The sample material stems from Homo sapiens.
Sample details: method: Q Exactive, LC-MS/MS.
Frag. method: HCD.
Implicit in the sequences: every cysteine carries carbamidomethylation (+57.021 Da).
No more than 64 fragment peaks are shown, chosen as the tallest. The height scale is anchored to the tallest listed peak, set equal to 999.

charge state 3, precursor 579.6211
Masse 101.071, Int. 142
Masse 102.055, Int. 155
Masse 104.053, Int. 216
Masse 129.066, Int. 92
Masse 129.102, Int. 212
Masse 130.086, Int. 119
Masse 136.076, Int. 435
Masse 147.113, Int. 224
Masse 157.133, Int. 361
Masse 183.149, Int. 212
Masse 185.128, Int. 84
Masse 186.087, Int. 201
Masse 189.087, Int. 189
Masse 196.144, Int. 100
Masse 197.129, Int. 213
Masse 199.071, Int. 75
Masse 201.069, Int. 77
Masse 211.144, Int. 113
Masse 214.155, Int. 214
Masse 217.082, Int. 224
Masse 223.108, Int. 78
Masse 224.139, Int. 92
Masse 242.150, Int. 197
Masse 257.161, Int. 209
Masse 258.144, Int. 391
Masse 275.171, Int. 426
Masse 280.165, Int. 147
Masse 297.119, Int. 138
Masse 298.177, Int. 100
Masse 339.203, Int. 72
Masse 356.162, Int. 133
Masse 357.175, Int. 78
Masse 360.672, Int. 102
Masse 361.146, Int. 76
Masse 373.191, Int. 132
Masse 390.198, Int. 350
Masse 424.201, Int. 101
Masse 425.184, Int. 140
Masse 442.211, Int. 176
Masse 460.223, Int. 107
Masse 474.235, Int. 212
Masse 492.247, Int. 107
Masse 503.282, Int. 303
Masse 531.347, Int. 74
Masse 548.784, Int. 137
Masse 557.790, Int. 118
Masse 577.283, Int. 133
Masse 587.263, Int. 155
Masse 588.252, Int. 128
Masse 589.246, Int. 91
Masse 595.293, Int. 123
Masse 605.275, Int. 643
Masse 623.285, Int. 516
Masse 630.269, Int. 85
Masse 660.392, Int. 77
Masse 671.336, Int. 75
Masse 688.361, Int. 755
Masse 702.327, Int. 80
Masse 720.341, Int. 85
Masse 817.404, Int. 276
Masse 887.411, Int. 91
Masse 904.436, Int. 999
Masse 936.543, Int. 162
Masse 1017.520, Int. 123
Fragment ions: y1 +K (147.11) | y2 +Q (275.17) | y3 +D (390.20) | y4 +L (503.28) | y6 +GQ (688.36) | y7 +E (817.40) | y8 +S (904.44) | y9 +L (1017.52) | y10(2+) +P (557.79) | b2 +QL (242.15) | b3 +M (373.19) | b4 +S (460.22) | b5 +Y (623.29) | b6 +P (720.34) | y1-H2O (129.10) | y1-NH3 (130.09) | y2-H2O (257.16) | y2-NH3 (258.14) | y6-NH3 (671.34) | y8-NH3 (887.41) | y10-H2O(2+) (548.78) | b2-H2O (224.14) | b3-NH3 (356.16) | b4-H2O (442.21) | b5-H2O (605.28) | b6-H2O (702.33) | a1 (101.07) | a2 (214.16) | a5 (595.29) | internal PL-CO (183.15) | internal GQ (186.09) | internal SE-CO (189.09) | internal SE-H2O (199.07) | internal PL (211.14) | internal SE (217.08) | internal PLS-H2O (280.17) | internal PLS (298.18) | internal QLD (357.18) | Imm-E (102.06) | Imm-M (104.05) | Imm-Y (136.08)
Peptide call: QLMSYPLSEGQLDQK (confidence 0.99)
Calculated mass: 1735.8451 Da
Error: -2.1 ppm
Source protein: Liver carboxylesterase 1 (CES1, P23141)
Stretches of unproven order: Q1-L2, G10-Q11